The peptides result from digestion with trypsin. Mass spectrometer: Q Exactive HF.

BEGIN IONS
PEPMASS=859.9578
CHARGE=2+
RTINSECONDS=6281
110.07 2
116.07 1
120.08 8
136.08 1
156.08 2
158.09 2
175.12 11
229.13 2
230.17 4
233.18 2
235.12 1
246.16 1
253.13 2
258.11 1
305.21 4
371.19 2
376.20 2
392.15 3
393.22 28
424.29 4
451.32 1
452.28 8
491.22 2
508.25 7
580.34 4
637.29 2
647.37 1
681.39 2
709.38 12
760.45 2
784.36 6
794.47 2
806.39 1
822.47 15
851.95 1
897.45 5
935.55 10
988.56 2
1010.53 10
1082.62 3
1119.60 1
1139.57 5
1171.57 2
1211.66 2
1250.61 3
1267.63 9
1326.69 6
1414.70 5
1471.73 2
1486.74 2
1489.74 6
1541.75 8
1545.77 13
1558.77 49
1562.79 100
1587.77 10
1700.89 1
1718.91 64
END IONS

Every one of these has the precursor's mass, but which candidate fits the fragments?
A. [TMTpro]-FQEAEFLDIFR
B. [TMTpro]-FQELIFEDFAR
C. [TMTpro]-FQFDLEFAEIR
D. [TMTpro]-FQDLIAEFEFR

B ([TMTpro]-FQELIFEDFAR). Matched b and y ions: 7 for A, 18 for B, 5 for C and 5 for D.

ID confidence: high, 99%
Annotated peaks:
m/z 175.12: y1
m/z 246.16: y2
m/z 393.22: y3
m/z 508.25: y4
m/z 637.29: y5
m/z 784.36: y6
m/z 897.45: y7
m/z 1010.53: y8
m/z 1139.57: y9
m/z 1267.63: y10
m/z 452.28: b1
m/z 580.34: b2
m/z 709.38: b3
m/z 822.47: b4
m/z 935.55: b5
m/z 1082.62: b6
m/z 1211.66: b7
m/z 1326.69: b8
m/z 158.09: y1-NH3
m/z 229.13: y2-NH3
m/z 376.20: y3-NH3
m/z 491.22: y4-NH3
m/z 1250.61: y10-NH3
m/z 424.29: a1
m/z 681.39: a3
m/z 794.47: a4
m/z 1718.91: p
m/z 371.19: int. QEL
m/z 392.15: int. FED
m/z 120.08: imm. F
m/z 305.21: tag ion